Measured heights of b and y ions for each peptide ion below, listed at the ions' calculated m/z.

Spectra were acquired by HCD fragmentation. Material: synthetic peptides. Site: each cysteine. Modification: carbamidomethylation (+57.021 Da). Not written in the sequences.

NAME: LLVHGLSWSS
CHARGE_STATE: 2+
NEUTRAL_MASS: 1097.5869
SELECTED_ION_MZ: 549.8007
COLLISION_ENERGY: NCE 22
mass | Relative intensity | label
106.050 | 30 | y1
193.082 | 100 | y2
227.175 | 13 | b2
326.244 | 2 | b3
360.724 | 1 | b7^2
379.161 | 13 | y3
453.763 | 29 | b8^2
463.303 | 7 | b4
466.193 | 8 | y4
493.259 | 1 | y9^2
497.279 | 67 | b9^2
520.324 | 4 | b5
633.408 | 28 | b6
636.299 | 2 | y6
720.440 | 27 | b7
773.358 | 3 | y7
872.426 | 14 | y8
906.520 | 52 | b8
985.510 | 2 | y9
993.552 | 24 | b9

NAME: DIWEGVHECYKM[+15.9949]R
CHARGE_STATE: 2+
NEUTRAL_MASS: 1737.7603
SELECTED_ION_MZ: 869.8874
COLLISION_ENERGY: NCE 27
mass | Relative intensity | label
415.198 | 22 | b3
520.226 | 16 | y7^2
598.271 | 87 | y9^2
601.262 | 21 | b5
662.792 | 48 | y10^2
755.832 | 100 | y11^2
773.343 | 27 | y5
812.374 | 69 | y12^2
837.389 | 19 | b7
902.386 | 42 | y6
966.432 | 24 | b8
1039.445 | 94 | y7
1195.535 | 52 | y9

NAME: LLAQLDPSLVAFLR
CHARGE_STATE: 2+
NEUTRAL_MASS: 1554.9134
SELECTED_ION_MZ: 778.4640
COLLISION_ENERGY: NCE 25
mass | Relative intensity | label
175.119 | 3 | y1
227.175 | 31 | b2
288.203 | 6 | y2
298.213 | 13 | b3
426.271 | 33 | b4
435.271 | 7 | y3
451.777 | 4 | y8^2
506.309 | 13 | y4
509.290 | 1 | y9^2
539.355 | 20 | b5
565.832 | 1 | y10^2
605.377 | 8 | y5
629.861 | 11 | y11^2
654.382 | 30 | b6
665.380 | 19 | y12^2
718.461 | 2 | y6
721.922 | 3 | y13^2
751.435 | 1 | b7
805.493 | 4 | y7
838.467 | 1 | b8
902.546 | 100 | y8
951.551 | 2 | b9
1017.573 | 70 | y9
1050.619 | 2 | b10
1121.656 | 1 | b11
1130.657 | 42 | y10
1258.715 | 9 | y11
1268.725 | 1 | b12
1329.753 | 13 | y12
1381.809 | 1 | b13
1442.837 | 1 | y13

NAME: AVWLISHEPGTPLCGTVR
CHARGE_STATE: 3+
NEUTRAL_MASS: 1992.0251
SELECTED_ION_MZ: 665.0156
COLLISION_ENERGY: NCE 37
mass | Relative intensity | label
171.113 | 25 | b2
175.119 | 37 | y1
274.187 | 5 | y2
357.192 | 35 | b3
375.235 | 3 | y3
401.716 | 32 | y7^2
432.257 | 28 | y4
470.276 | 18 | b4
529.277 | 3 | y10^2
583.360 | 2 | b5
592.287 | 89 | y5
662.327 | 3 | y12^2
670.392 | 5 | b6
705.371 | 45 | y6
705.843 | 2 | y13^2
802.424 | 100 | y7
818.927 | 3 | y15^2
903.472 | 7 | y8
936.494 | 19 | b8
960.493 | 10 | y9
961.501 | 5 | y17^2
1033.547 | 2 | b9
1057.546 | 82 | y10
1090.568 | 4 | b10
1186.589 | 12 | y11
1323.647 | 4 | y12

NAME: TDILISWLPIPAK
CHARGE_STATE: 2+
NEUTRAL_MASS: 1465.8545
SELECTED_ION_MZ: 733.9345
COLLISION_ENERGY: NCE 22
mass | Relative intensity | label
147.113 | 25 | y1
217.082 | 17 | b2
315.203 | 100 | y3
330.166 | 43 | b3
443.250 | 56 | b4
525.340 | 54 | y5
556.334 | 27 | b5
638.424 | 25 | y6
824.503 | 29 | y7
829.445 | 33 | b7
911.535 | 83 | y8
942.529 | 42 | b8
1024.619 | 31 | y9
1152.666 | 21 | b10

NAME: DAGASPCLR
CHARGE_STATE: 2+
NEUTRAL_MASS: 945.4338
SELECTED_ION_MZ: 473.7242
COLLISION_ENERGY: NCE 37
mass | Relative intensity | label
175.119 | 25 | y1
187.071 | 71 | b2
244.093 | 69 | b3
273.147 | 32 | y4^2
288.203 | 10 | y2
315.130 | 8 | b4
316.663 | 6 | y5^2
402.162 | 1 | b5
448.234 | 17 | y3
545.286 | 100 | y4
632.318 | 85 | y5
703.356 | 25 | y6
760.377 | 98 | y7
831.414 | 1 | y8

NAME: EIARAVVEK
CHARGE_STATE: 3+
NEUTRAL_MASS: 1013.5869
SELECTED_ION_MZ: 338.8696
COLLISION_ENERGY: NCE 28
mass | Relative intensity | label
147.113 | 68 | y1
188.116 | 4 | y3^2
243.134 | 2 | b2
276.155 | 39 | y2
351.219 | 41 | y6^2
375.224 | 57 | y3
386.737 | 100 | y7^2
443.279 | 11 | y8^2
474.292 | 8 | y4
545.329 | 8 | y5
739.446 | 4 | b7

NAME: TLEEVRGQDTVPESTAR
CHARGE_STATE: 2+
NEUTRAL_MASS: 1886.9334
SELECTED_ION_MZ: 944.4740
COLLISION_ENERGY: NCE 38
mass | Relative intensity | label
175.119 | 74 | y1
215.139 | 52 | b2
344.182 | 22 | b3
434.236 | 54 | y4
473.224 | 22 | b4
563.278 | 11 | y5
658.831 | 11 | y12^2
660.331 | 93 | y6
708.365 | 53 | y13^2
728.394 | 14 | b6
759.400 | 12 | y7
772.887 | 30 | y14^2
860.447 | 100 | y8
913.474 | 18 | b8
975.474 | 21 | y9
1028.501 | 95 | b9
1129.548 | 32 | b10
1160.554 | 57 | y11
1228.617 | 45 | b11

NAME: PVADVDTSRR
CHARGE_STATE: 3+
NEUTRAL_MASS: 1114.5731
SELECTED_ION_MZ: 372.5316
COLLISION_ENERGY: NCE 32
mass | Relative intensity | label
175.119 | 19 | y1
197.128 | 10 | b2
260.154 | 59 | y4^2
268.166 | 2 | b3
317.667 | 4 | y5^2
367.201 | 68 | y6^2
383.193 | 4 | b4
418.252 | 1 | y3
424.715 | 16 | y7^2
460.233 | 100 | y8^2
509.767 | 75 | y9^2
519.300 | 4 | y4
634.327 | 4 | y5
733.395 | 2 | y6
848.422 | 2 | y7

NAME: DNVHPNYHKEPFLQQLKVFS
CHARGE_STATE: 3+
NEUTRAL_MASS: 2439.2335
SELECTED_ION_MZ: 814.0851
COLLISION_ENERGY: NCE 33
mass | Relative intensity | label
106.050 | 8 | y1
230.077 | 89 | b2
253.118 | 29 | y2
329.146 | 14 | b3
466.204 | 100 | b4
480.282 | 23 | y4
489.215 | 5 | b8^2
553.262 | 29 | b9^2
593.366 | 7 | y5
603.848 | 5 | y10^2
617.784 | 51 | b10^2
666.310 | 7 | b11^2
721.424 | 12 | y6
739.844 | 7 | b12^2
796.386 | 25 | b13^2
840.363 | 10 | b7
849.483 | 8 | y7
860.416 | 24 | b14^2
924.445 | 30 | b15^2
977.422 | 20 | b8
980.987 | 27 | b16^2
988.025 | 11 | y16^2
1045.034 | 7 | b17^2
1206.688 | 11 | y10